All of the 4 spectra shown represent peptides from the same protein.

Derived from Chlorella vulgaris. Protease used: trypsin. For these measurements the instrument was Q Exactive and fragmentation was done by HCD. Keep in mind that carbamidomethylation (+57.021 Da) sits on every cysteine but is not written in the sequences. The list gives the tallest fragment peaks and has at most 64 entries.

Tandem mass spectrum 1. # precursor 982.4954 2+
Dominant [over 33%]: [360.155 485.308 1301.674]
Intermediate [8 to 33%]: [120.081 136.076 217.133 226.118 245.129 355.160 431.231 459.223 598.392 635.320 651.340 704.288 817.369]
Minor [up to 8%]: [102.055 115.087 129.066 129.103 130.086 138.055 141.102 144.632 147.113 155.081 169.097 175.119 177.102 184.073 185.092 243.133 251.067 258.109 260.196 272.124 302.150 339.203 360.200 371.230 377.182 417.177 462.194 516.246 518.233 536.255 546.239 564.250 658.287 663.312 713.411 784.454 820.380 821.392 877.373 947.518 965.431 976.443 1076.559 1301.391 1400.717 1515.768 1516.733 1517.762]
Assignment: GFPFDVPQEYADLPQLK, high
Peak annotations:
- immonium E, 102.055
- immonium F, 120.081
- y1-H2O+, 129.103
- y1-NH3+, 130.086
- immonium Y, 136.076
- y1+, 147.113
- a2+, 177.102
- internal-FP-CO, 217.133
- internal-PQ, 226.118
- internal-FP, 245.129
- internal-QE, 258.109
- y2+, 260.196
- b3+, 302.150
- internal-LPQ, 339.203
- internal-PQE, 355.160
- internal-PFD, 360.155
- y3-NH3+, 371.230
- internal-PFDV, 459.223
- y4+, 485.308
- b5-H2O+, 546.239
- b5+, 564.250
- y5+, 598.392
- a6+, 635.320
- y11++, 651.340
- b6+, 663.312
- internal-PQEYAD, 704.288
- y6+, 713.411
- y7+, 784.454
- y8+, 947.518
- y9+, 1076.559
- y11+, 1301.674
- y13+, 1515.768

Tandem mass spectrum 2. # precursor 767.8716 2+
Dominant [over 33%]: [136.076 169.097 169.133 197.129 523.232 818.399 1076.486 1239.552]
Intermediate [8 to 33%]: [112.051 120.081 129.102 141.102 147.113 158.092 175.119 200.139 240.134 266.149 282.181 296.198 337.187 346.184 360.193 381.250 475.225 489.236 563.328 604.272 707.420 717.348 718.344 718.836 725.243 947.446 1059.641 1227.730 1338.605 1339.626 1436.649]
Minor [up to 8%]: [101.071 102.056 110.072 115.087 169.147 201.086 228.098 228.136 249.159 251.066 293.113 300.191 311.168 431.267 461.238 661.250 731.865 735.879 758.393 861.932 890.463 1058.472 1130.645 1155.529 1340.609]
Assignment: VPVYEETLEENGR, high
Peak annotations:
- immonium E, 102.056
- immonium Y, 136.076
- y1-NH3+, 158.092
- a2+, 169.133
- y1+, 175.119
- b2+, 197.129
- internal-YE, 293.113
- b3+, 296.198
- y3+, 346.184
- internal-PVY, 360.193
- y4+, 475.225
- internal-PVYE, 489.236
- y5+, 604.272
- b6+, 717.348
- y12++, 718.344
- b7+, 818.399
- y8+, 947.446
- y9-H2O+, 1058.472
- y9+, 1076.486
- y10+, 1239.552
- y11+, 1338.605

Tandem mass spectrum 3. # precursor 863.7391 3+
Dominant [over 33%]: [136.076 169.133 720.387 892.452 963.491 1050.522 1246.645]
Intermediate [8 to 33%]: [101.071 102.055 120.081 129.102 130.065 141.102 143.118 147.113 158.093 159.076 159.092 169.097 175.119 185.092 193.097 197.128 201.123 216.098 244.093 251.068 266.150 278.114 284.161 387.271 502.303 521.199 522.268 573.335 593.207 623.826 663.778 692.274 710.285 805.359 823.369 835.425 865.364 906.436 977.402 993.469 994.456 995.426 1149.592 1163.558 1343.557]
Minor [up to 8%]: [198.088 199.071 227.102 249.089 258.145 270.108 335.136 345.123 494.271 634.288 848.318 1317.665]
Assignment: GGTM[Oxidation]TM[Oxidation]VLDGYNAPVSAGDFADLVR, high
Peak annotations:
- immonium F, 120.081
- immonium Y, 136.076
- internal-AP-CO, 141.102
- y1-NH3+, 158.093
- internal-GT, 159.076
- internal-AP, 169.097
- internal-PV-CO, 169.133
- y1+, 175.119
- internal-PV, 197.128
- b3-H2O+, 198.088
- b3+, 216.098
- internal-AGD, 244.093
- internal-TM[Oxidation], 249.089
- internal-VSA, 258.145
- internal-PVS-H2O, 266.150
- internal-YN, 278.114
- internal-PVS, 284.161
- internal-GYN, 335.136
- b4-H2O+, 345.123
- y3+, 387.271
- y4+, 502.303
- y5+, 573.335
- b6-H2O+, 593.207
- y12++, 623.826
- b7-H2O+, 692.274
- b7+, 710.285
- b8-H2O+, 805.359
- b8+, 823.369
- y7+, 835.425
- y8+, 892.452
- y9+, 963.491
- b10-H2O+, 977.402
- b10+, 995.426
- y10+, 1050.522
- y11+, 1149.592
- y12+, 1246.645
- b13+, 1343.557

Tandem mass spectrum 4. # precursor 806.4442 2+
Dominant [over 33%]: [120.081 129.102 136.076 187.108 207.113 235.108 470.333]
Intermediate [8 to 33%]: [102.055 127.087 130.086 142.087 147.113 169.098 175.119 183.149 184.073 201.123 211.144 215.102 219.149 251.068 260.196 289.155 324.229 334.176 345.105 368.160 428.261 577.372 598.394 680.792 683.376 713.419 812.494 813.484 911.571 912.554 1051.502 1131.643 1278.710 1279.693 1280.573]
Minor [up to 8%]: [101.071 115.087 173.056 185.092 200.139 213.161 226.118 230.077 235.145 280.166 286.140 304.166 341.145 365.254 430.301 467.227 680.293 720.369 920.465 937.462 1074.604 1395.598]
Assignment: YAVFGYVVDGAPLLK, high
Peak annotations:
- immonium F, 120.081
- y1-H2O+, 129.102
- y1-NH3+, 130.086
- immonium Y, 136.076
- y1+, 147.113
- internal-AP, 169.098
- internal-DG, 173.056
- internal-PL-CO, 183.149
- internal-VD-CO, 187.108
- a2+, 207.113
- internal-PL, 211.144
- internal-VD, 215.102
- internal-GAP, 226.118
- b2+, 235.108
- y2+, 260.196
- internal-VFG, 304.166
- internal-PLL, 324.229
- b3+, 334.176
- internal-DGAP, 341.145
- internal-FGY, 368.160
- internal-VFGY, 467.227
- y4+, 470.333
- y6+, 598.394
- y7+, 713.419
- y8+, 812.494
- y11+, 1131.643
- y12+, 1278.710

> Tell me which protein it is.
peptidylprolyl isomerase (D9Q98_005486, A0A9D4TM31).

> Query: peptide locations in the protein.
GFPFDVPQEYADLPQLK (202-218), GGTMTMVLDGYNAPVSAGDFADLVR (239-263), VPVYEETLEENGR (312-324), YAVFGYVVDGAPLLK (376-390).

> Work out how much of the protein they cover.
Coverage 17% (70/414 residues).